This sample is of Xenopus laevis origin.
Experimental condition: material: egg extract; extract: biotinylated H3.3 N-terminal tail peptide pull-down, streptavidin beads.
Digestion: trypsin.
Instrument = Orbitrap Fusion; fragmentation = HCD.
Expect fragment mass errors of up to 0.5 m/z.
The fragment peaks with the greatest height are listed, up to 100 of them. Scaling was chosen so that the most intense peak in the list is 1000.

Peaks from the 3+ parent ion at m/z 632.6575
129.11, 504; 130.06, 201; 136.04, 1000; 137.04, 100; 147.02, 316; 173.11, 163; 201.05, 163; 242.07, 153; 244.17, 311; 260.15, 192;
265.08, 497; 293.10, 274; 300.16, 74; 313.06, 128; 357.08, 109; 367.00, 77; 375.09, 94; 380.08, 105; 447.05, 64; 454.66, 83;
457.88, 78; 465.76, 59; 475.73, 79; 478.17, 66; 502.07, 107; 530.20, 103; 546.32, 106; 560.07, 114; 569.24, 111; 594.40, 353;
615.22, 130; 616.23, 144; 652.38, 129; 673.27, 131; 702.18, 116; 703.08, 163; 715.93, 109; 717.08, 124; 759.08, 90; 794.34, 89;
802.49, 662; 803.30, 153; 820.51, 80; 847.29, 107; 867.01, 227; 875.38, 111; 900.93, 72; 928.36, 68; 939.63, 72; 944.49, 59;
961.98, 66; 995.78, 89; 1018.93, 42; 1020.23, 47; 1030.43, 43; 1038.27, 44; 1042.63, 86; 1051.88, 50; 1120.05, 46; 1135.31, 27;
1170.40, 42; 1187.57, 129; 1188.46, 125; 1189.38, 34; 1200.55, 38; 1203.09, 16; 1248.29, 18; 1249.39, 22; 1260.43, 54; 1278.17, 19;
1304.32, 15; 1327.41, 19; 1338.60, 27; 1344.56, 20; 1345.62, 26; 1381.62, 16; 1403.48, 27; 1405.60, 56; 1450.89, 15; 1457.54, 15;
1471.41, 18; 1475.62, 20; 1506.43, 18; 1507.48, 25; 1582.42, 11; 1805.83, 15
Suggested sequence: YESLTDPSKLDSGKDLK
Confidence: 0.99
Modifications: none; Formula: C82H134N20O31; Monoisotopic mass: 1894.9524 Da; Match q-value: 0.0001; Order not fixed by the main ion series: Y1-E2, T5-D6, P7-S8, K9-D11, G13-K14
Fragment ions: y1 at 147.02, y2 at 260.15, y3 at 375.09, y5 at 560.07, y11 at 1187.57, y13^2 at 702.18, y14^2 at 759.08, y15^2 at 802.49, b2 at 293.10, b3 at 380.08, b8^2 at 447.05, b11 at 1249.39, y1-H2O at 129.11, y2-H2O at 242.07, y3-H2O at 357.08, b11-H2O^2 at 616.23, a2 at 265.08, y11^2 or b5 at 594.40, y8 or b16^2 at 875.38, Y immonium at 136.04